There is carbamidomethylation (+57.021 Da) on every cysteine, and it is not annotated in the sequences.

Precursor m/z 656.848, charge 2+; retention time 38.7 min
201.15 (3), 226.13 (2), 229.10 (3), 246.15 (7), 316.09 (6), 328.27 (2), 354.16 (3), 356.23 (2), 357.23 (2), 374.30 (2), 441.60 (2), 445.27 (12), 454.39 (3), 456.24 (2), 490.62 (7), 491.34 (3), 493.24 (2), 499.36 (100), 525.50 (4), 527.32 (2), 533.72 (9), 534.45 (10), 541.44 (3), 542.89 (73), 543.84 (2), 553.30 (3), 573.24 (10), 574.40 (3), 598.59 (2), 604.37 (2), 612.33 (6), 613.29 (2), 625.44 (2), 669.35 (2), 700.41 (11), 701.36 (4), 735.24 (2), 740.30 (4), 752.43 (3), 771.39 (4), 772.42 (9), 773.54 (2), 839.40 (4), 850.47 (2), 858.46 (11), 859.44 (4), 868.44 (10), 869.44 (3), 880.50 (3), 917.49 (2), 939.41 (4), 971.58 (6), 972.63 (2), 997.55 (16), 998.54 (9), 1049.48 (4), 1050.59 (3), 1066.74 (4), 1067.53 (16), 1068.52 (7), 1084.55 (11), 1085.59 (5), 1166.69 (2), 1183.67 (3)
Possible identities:
* DLSPQQAQAQKV: 99%
Mods: none
Molecular formula: C55H93N17O20
Theoretical neutral mass: 1311.6783 Da
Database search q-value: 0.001
Species: Mesomycoplasma hyopneumoniae
Measured neutral mass: 1311.681 Da
Identified fragments: y(2) = 246.15, y(3) = 374.30, y(4) = 445.27, y(5) = 573.24, y(7) = 772.42, y(9) = 997.55, y(9)++ = 499.36, y(10) = 1084.55, y(10)++ = 542.89, b(3) = 316.09, b(6) = 669.35, b(7) = 740.30, b(8) = 868.44, b(9) = 939.41, b(10) = 1067.53, y(3)-H2O = 356.23, y(3)-NH3 = 357.23, y(10)-H2O++ = 533.72, b(8)-H2O = 850.47, b(10)-H2O = 1049.48, a(2) = 201.15, y(5) iso1 = 574.40, y(7) iso1 = 773.54, b(8) iso1 = 869.44, y(9) iso1 = 998.54, b(10) iso1 = 1068.52, y(10) iso1 = 1085.59

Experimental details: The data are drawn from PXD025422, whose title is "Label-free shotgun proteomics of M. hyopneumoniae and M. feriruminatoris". Species listed for the study: Mesomycoplasma hyopneumoniae 232 and Mycoplasma feriruminatoris. Experimental condition: strain: 232; material: cells; medium: Hayflick medium without glucose with 0.5% sodium pyruvate; time: 48 h growth. Protein digestion was performed with trypsin. Instrument: LTQ Orbitrap Velos; fragmentation: CID. Low-resolution MS/MS; allow 0.5 m/z on fragment masses.